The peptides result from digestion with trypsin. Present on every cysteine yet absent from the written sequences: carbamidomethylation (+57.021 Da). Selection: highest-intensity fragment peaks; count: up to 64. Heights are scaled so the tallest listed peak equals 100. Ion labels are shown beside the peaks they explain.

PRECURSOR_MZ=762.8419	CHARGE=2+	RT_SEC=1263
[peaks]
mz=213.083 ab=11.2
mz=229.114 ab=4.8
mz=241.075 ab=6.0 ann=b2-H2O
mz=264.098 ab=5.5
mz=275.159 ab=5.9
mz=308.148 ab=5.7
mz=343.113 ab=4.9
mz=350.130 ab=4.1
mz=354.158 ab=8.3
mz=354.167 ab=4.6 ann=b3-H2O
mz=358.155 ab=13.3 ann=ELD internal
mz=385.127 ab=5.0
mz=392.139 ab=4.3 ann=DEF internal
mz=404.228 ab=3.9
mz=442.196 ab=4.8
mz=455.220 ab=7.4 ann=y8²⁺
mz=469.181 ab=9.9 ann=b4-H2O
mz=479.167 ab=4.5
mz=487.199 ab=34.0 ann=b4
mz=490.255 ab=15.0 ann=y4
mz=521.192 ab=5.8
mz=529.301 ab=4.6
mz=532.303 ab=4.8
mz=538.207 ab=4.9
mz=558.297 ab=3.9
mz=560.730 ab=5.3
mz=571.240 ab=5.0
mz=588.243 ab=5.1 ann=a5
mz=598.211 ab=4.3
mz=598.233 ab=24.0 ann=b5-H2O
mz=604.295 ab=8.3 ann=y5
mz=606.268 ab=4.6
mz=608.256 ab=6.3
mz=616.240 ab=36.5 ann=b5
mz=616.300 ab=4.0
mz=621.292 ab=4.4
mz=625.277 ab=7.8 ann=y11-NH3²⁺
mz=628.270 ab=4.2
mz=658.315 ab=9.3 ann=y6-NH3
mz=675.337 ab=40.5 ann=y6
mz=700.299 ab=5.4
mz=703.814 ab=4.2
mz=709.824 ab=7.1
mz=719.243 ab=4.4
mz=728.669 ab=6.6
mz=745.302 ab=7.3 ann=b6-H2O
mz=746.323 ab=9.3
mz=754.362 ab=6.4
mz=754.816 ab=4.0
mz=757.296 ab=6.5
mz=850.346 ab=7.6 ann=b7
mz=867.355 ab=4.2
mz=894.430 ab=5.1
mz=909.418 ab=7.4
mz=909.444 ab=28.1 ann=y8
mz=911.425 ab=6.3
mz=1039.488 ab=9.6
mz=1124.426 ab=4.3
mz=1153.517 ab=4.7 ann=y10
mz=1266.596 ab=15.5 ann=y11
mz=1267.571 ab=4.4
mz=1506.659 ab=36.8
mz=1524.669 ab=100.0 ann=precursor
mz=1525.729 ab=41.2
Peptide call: EELDEFSANSQQK (prob. 99%)
Modifications: none | Molecular formula: C63H97N17O27 | Monoisotopic mass: 1523.6740 Da | Error: -3.1 ppm | Intensity explained: 56% | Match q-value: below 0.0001 | Residues whose order the peaks leave open: F6-S7, S10-K13